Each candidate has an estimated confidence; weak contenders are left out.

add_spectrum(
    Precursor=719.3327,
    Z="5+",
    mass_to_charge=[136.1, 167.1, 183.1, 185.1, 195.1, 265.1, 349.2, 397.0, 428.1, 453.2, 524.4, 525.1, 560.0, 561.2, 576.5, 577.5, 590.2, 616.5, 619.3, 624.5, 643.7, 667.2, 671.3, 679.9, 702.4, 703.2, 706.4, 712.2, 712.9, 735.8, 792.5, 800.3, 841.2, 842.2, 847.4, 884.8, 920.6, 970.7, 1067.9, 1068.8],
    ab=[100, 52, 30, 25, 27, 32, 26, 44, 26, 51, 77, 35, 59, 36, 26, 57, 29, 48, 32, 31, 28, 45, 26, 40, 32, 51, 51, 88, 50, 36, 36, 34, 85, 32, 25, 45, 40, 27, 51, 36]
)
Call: unassigned

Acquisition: Sample organism: Mus musculus. MS used: Orbitrap Fusion Lumos. Fragment m/z values are accurate only to about 0.5.